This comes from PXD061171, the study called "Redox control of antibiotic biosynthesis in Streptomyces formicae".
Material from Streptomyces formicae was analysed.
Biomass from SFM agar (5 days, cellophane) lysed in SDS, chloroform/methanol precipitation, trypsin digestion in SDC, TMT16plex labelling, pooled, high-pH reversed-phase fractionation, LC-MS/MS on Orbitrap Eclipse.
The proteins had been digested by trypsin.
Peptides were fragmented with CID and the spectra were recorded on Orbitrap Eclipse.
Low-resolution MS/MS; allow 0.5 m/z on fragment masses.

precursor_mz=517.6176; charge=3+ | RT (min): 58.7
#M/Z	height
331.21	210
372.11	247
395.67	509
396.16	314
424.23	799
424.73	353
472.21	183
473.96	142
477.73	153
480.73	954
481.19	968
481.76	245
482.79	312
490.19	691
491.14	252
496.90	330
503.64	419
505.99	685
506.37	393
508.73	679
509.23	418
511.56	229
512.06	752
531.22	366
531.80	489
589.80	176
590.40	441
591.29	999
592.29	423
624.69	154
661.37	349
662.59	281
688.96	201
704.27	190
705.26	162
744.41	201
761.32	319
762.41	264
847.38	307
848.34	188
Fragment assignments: 490.19 -> y4 | 591.29 -> y5 | 704.27 -> y6 | 761.32 -> y7 | 481.19 -> y9^2+ | 590.40 -> b3 | 661.37 -> b4 | 331.21 -> b4^2+ | 847.38 -> b6 | 424.23 -> b6^2+ | 480.73 -> b7^2+ | 531.80 -> b8^2+ | 624.69 -> b10^2+ | 688.96 -> b11^2+ | 372.11 -> y7-18^2+ | 511.56 -> prec-18^3+ | 491.14 -> y4 isotope | 592.29 -> y5 isotope | 848.34 -> b6 isotope
Proposed peptides: {"[TMTpro]-TLAAEGLTDAER": 0.99}
Elemental formula: C59[13C]7H112N16[15N]2O24
Precursor error: +2.4 ppm
Intensity explained: 53%
Cleavages seen: 8 of 11
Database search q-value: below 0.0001